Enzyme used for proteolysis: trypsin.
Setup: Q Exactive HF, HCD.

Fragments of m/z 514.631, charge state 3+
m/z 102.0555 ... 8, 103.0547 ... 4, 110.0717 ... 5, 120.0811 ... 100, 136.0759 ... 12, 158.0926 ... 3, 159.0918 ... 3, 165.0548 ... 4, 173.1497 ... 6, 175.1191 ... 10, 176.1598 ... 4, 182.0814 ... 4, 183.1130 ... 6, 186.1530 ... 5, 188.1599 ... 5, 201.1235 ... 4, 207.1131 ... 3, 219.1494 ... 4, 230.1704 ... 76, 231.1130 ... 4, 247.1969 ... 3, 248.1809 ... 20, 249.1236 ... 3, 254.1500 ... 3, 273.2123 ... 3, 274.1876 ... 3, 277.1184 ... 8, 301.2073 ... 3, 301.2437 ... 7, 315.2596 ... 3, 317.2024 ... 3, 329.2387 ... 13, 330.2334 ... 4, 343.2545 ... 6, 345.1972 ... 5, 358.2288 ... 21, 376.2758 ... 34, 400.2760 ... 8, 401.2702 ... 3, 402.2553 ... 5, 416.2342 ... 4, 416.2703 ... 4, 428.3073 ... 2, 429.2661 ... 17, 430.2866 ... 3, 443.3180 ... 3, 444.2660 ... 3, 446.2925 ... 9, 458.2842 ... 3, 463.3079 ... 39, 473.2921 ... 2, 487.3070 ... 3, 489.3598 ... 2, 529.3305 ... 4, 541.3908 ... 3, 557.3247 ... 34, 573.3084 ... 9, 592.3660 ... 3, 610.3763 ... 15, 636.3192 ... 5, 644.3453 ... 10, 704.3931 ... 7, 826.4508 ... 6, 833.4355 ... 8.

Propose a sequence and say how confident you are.
(+229.16)-QAQFEVFSK(+229.16) (prob. 99%)

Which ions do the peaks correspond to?
m/z 102.0555: Imm-E
m/z 120.0811: Imm-F
m/z 230.1704: whole tag
m/z 249.1236: int FE-CO
m/z 277.1184: int FE
m/z 330.2334: a1
m/z 358.2288: b1
m/z 376.2758: y1
m/z 401.2702: a2
m/z 429.2661: b2
m/z 463.3079: y2
m/z 529.3305: a3
m/z 557.3247: b3
m/z 592.3660: y3-H2O
m/z 610.3763: y3
m/z 704.3931: b4
m/z 833.4355: b5

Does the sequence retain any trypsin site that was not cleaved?
No, none.

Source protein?
V-type proton ATPase subunit G (EHUX00137_LOCUS30703, A0A7S3T1K7), residues 69 to 77; the same sequence is also encoded elsewhere (other genes: 1).

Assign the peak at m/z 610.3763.
The signal at m/z 610.3763 is annotated y3: the last 3 residues (FSK), charge 1+.

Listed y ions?
y1, y2 and y3.